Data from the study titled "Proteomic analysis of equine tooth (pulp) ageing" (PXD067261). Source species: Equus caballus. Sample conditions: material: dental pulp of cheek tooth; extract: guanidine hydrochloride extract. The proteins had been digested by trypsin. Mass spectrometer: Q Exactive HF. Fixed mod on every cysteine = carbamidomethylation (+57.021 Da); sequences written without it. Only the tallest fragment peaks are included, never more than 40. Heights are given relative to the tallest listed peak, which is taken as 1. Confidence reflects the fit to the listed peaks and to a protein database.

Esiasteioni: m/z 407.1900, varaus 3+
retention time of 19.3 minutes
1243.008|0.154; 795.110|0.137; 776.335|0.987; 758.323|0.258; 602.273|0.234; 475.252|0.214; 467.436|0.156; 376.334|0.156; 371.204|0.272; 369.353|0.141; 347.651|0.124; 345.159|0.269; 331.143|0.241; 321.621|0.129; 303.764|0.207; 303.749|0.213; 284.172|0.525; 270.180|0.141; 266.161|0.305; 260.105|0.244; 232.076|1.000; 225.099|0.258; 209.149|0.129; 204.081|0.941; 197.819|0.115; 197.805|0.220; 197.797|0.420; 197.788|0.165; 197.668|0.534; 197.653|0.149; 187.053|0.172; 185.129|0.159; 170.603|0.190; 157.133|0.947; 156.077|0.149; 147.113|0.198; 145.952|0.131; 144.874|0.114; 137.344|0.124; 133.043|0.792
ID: VCALSSCASHK
Est. probability: 99%
Theoretical neutral mass: 1218.5485 Da | Precursor error: -0.3 ppm | Cleavages seen: 8 of 10 | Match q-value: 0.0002
Fragment assignments:
mz,ion
133.043,C(cam) immonium
147.113,y1
260.105,b2
266.161,y2-H2O
284.172,y2
331.143,b3
345.159,y6++
371.204,y3
602.273,y5
758.323,y7-H2O
776.335,y7